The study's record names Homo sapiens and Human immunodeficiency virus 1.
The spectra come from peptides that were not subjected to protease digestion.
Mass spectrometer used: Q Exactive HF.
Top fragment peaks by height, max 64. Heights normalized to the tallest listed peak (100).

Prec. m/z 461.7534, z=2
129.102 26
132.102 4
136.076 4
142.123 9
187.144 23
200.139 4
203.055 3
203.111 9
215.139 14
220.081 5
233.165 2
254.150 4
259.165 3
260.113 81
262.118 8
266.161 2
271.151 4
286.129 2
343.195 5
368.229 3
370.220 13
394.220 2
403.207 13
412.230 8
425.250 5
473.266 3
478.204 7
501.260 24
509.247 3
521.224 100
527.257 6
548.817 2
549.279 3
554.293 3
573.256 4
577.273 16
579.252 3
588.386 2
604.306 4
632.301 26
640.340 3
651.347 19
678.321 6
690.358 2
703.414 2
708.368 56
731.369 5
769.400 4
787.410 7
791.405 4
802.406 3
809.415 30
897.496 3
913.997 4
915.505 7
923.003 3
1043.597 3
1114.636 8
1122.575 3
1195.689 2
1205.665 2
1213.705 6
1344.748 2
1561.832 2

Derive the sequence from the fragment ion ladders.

With m/z 461.7534 and charge 2+, the precursor has a neutral mass of 921.492 Da.

y series, C-terminal end first, starting from the mass of water plus a proton (19.018):
y1 132.102: +113.084 = L/I
y3 368.229: +236.127 = perhaps H + V (order unknown)
y4 425.250: +57.021 = G
y5 554.293: +129.043 = E
y6 651.347: +97.054 = P
y7 708.368: +57.021 = G
y8 809.415: +101.047 = T
From the final y ion to the whole peptide (MH+): 113.08 = L/I

Series: b; read from: N-terminus; start: a proton (1.007):
b2 215.139: +214.132 = perhaps L/I + T (order unknown)
b? 791.405: +576.266 = a stretch of undetermined residues
Whole peptide (MH+, less water) minus the last b ion: 113.08 = L/I

Sequence with mass gaps: LTGPEG[gap 236.127]L. L = Leu or Ile.

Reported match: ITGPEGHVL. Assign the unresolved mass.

HV accounts for the 236.127 gap (calc. 236.127).
Total: 921.492 Da calculated, 921.492 Da from the precursor.

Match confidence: almost certain
Fragment assignments: {"132.102": "y1", "187.144": "a2", "215.139": "b2", "254.150": "b3-H2O", "368.229": "y3", "425.250": "y4", "554.293": "y5", "651.347": "y6", "690.358": "y7-H2O", "708.368": "y7", "791.405": "b8", "809.415": "y8"}